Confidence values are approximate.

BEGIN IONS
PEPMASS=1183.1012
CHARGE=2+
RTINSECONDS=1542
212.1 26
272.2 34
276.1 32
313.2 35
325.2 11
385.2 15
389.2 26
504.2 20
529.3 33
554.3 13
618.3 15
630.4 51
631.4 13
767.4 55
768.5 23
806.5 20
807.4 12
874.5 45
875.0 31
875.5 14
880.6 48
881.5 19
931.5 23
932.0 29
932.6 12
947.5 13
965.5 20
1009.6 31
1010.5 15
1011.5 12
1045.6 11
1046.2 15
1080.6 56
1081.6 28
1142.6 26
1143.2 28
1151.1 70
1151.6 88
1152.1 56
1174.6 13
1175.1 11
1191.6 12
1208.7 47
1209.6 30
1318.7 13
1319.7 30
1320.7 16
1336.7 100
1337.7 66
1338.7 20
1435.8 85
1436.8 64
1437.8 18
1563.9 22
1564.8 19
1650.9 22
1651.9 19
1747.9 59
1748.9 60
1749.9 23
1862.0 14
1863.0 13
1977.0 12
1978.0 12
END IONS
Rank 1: M(ox)QLDNPSKVQQAELHTGSLPR - confident
From protein: Acetyl-CoA carboxylase 1 (ACACA, Q13085) | Residues: 818-838 | Taxon: Homo sapiens | Observed mass: 2364.188 Da | Order not shown by the fragments: M1-Q2, P20-R21
Peak assignments:
mz,ion
272.2,y2
385.2,y3
529.3,y5
630.4,y6
767.4,y7
880.6,y8
1009.6,y9
1080.6,y10
1208.7,y11
1336.7,y12
1435.8,y13
1563.9,y14
1650.9,y15
1747.9,y16
874.5,y16++
1862.0,y17
931.5,y17++
1977.0,y18
1045.6,y19++
276.1,b2
389.2,b3
504.2,b4
618.3,b5
947.5,b17++
1191.6,y11-NH3
1318.7,y12-H2O
1319.7,y12-NH3
631.4,y6 isotope
768.5,y7 isotope
881.5,y8 isotope
1010.5,y9 isotope
1081.6,y10 isotope
1209.6,y11 isotope
1320.7,y12-NH3 isotope
1337.7,y12 isotope
1436.8,y13 isotope
1564.8,y14 isotope
1651.9,y15 isotope
1748.9,y16 isotope
1863.0,y17 isotope
1978.0,y18 isotope

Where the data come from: The analysed material came from Homo sapiens. Digested with trypsin. The measurements used LTQ Orbitrap as the mass spectrometer and HCD for fragmentation. Expect fragment mass errors of up to 0.5 m/z.